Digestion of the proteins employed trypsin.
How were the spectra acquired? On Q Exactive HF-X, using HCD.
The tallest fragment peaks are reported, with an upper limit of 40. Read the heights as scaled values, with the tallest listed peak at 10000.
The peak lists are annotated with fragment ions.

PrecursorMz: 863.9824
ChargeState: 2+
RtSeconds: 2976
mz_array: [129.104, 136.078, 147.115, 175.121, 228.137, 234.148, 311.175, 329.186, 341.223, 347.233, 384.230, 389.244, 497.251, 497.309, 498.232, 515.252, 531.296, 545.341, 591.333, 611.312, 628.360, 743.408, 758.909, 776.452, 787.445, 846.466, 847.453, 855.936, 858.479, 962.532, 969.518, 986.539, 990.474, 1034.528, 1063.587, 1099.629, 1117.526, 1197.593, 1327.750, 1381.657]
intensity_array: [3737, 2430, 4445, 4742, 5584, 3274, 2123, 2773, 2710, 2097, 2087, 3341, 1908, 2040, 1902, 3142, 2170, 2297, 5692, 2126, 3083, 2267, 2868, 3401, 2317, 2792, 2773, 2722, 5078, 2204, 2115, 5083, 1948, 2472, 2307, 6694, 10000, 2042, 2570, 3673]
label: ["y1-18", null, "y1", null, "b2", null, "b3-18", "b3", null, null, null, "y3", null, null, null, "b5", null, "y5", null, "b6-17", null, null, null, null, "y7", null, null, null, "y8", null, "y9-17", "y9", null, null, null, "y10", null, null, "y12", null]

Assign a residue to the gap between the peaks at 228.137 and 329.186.
The residue matching the gap of 101.049 is threonine (T), residue mass 101.048.

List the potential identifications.
LNTADILQANQGVIEK
Certainty: 99%
Not ruled out: n/a

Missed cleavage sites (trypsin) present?
Missed cleavages: none.

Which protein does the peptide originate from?
WxL domain-containing protein (RAK27_13230, A0AAW9JS57, Carnobacterium maltaromaticum), residues 85 to 100.